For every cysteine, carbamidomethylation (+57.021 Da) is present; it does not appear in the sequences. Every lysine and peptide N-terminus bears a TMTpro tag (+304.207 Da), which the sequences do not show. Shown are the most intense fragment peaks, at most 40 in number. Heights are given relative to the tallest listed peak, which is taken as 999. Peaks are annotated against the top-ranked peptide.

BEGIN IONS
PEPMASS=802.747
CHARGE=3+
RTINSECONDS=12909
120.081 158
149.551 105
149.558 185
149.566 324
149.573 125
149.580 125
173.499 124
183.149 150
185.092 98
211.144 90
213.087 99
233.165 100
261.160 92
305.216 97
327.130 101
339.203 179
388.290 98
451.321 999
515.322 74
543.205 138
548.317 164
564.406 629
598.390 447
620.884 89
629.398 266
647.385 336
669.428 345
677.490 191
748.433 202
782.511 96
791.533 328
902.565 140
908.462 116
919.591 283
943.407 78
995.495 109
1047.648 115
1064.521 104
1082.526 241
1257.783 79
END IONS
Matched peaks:
- 451.321: y1+
- 598.390: y2+
- 669.428: y3+
- 647.385: b3+
- 1082.526: b7+
- 748.433: b4+
- 548.317: b2+
- 120.081: immonium F
- 543.205: PDNTD internal
- 908.462: b5+
- 995.495: b6+
- 1064.521: b7-H2O+
- 327.130: PDN internal
- 213.087: PD internal
- 185.092: SP internal
- 305.216: intact tag
- 782.511: y4+
Peptide matches:
1. GWVTCSSPDNTDLAFK (confidence 99%)
Modifications: only the fixed ones; Molecular formula: C94[13C]14H166N22[15N]4O33S; Theoretical neutral mass: 2405.2182 Da; Intensity explained: 49%; Bond coverage: 10 of 15; From protein: StAR-related lipid transfer protein 13 (Stard13, Q923Q2); Residues: 927-942; Species: Mus musculus; Precursor neutral mass: 2405.219 Da; Order taken from the database: G1-W2, P8-D12

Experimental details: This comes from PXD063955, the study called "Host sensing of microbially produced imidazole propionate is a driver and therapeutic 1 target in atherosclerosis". Sampled organism(s): Mus musculus. Cleaved with trypsin. Spectra were recorded on Orbitrap Fusion using HCD fragmentation.